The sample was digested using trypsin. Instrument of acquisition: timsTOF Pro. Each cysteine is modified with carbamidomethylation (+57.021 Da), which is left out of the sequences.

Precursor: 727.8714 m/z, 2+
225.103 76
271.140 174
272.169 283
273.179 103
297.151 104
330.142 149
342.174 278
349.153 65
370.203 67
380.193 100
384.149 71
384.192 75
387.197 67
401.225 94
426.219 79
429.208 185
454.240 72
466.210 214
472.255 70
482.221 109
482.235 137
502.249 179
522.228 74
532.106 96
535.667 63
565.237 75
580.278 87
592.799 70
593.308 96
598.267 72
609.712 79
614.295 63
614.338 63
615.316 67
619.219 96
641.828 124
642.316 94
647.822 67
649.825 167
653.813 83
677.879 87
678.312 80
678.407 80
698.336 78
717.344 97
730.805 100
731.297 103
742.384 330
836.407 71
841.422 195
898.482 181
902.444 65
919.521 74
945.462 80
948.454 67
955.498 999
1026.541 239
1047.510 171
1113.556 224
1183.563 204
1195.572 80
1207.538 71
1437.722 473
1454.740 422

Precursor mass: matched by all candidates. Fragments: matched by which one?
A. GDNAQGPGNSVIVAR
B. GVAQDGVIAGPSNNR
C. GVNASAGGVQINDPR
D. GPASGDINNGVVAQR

GVNASAGGVQINDPR, option C.

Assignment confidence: high
Identified fragments:
y(2) 272.17
y(3) 387.20
y(6) 742.38
y(8) 898.48
y(9) 955.50
y(10) 1026.54
y(11) 1113.56
y(12)++ 592.80
y(13)++ 649.83
b(3) 271.14
b(4) 342.17
b(5) 429.21
b(8) 614.30
b(10) 841.42
b(13) 1183.56
b(6)-H2O 482.24
precursor 1454.74